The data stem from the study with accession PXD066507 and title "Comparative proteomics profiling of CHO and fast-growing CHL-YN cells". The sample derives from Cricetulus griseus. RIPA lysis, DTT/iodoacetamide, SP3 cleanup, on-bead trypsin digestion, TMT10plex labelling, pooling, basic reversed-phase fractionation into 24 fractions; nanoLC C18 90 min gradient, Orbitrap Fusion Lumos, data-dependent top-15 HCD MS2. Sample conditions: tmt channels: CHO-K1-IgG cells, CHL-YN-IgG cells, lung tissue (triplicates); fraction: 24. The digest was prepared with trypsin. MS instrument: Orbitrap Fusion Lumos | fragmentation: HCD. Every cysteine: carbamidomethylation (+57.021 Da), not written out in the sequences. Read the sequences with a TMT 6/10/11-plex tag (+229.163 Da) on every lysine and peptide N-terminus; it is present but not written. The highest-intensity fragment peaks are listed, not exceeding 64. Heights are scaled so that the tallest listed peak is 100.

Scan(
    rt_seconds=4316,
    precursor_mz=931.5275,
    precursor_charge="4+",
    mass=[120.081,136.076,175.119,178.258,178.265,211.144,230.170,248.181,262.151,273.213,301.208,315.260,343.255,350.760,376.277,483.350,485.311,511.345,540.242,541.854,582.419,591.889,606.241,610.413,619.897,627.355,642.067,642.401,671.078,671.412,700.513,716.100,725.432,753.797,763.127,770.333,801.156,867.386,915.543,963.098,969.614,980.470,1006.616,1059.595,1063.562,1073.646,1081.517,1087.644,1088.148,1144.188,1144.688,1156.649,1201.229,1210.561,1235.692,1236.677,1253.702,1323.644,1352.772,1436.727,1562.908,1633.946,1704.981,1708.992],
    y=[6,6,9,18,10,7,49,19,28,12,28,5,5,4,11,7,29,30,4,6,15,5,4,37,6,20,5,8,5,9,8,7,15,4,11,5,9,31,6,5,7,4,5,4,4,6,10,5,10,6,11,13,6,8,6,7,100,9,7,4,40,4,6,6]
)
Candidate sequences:
#1 LKPGDLVGVNKDSYLILETLPTEYDSR - confident
Mods: only the fixed ones
Chemical formula: C160[13C]12H279N36[15N]3O51
Monoisotopic mass: 3722.0751 Da
Intensity explained: 41%
Bonds covered: 18 of 26
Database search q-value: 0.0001
Neutral mass: 3722.081 Da
Residues whose order the peaks leave open: P3-D5, V7-G8, V9-D12, T22-E23, Y24-D25
Peak assignments: 230.170 -> intact tag | 867.386 -> y7 | 485.311 -> b5^2 | 262.151 -> y2 | 725.432 -> b14^3 | 763.127 -> b15^3 | 1144.688 -> b15^2 isotope | 1088.148 -> b14^2 isotope | 1081.517 -> y9 | 1323.644 -> y11 | 671.412 -> b13^3 isotope | 175.119 -> y1 | 700.513 -> b2 | 642.401 -> b12^3 isotope | 1210.561 -> y10 | 969.614 -> b5 | 1144.188 -> b15^2 | 541.854 -> b6^2 | 619.897 -> b8^2 | 136.076 -> Imm-Y | 642.067 -> b12^3 | 770.333 -> y6 | 671.078 -> b13^3 | 1087.644 -> b14^2 | 343.255 -> b1 | 315.260 -> a1 | 980.470 -> y8 | 1436.727 -> y12 | 540.242 -> y4 | 350.760 -> b2^2 | 606.241 -> internal PTEYD